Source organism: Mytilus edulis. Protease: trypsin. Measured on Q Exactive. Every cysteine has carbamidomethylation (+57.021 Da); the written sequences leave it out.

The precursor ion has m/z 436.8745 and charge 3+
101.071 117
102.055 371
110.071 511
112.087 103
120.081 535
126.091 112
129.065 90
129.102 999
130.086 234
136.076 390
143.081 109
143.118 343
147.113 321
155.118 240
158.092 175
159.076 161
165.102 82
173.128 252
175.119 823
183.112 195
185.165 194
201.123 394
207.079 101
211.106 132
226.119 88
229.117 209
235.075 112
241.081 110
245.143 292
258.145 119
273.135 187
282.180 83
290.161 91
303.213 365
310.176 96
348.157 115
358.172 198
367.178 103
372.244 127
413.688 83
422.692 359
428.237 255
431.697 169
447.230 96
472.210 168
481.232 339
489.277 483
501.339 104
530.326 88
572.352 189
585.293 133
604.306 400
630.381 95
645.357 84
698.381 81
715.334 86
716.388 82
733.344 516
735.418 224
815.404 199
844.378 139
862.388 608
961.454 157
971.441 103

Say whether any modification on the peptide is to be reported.
Yes, report oxidation on M1.

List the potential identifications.
  M(ox)SLVEEDGEKR - 99%

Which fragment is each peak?
imm E (102.055), imm R-17 (112.087), y1-17 (158.092), y1 (175.119), a2 (207.079), b2 (235.075), y4(2+) (245.143), y2 (303.213), b3 (348.157), y6-18(2+) (358.172), y6(2+) (367.178), y7-18(2+) (422.692), y7(2+) (431.697), b4 (447.230), y8(2+) (481.232), y4 (489.277), y5 (604.306), y6-18 (715.334), y6 (733.344), y7-18 (844.378), y7 (862.388), y8 (961.454)

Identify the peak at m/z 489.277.
That's y4 at m/z 489.277, in other words the last 4 residues (GEKR), charge 1+.

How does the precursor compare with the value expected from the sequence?
That is an error of -0.8 ppm, since the calculated m/z is 436.8749.

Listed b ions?
b2, b3 and b4.

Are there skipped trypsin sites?
The number of missed sites is 1: after K10.